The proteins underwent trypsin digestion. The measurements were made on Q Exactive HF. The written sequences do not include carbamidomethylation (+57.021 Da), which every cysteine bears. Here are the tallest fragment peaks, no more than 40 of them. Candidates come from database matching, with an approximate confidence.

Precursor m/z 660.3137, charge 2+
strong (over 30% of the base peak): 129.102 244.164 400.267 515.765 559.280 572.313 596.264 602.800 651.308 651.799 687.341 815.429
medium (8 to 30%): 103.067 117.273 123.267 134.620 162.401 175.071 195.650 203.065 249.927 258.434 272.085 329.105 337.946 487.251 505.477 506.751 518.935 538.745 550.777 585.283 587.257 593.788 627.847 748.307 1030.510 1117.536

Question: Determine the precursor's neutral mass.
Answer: Mass (neutral) 1318.613 Da, computed as (m/z − 1.00728) × 2.

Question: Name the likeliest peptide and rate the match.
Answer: DSSGGTKDGDRPK (confident, 99%)

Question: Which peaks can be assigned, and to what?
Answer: y1-H2O = 129.102, a2 = 175.071, b2 = 203.065, y2 = 244.164, b3-H2O = 272.085, b4-H2O = 329.105, y3 = 400.267, y9++ = 487.251, y10++ = 515.765, y11++ = 559.280, y5 = 572.313, b12++ = 587.257, y12-H2O++ = 593.788, y12++ = 602.800, prec-H2O++ = 651.308, prec-NH3++ = 651.799, y6 = 687.341, b8 = 748.307, y7 = 815.429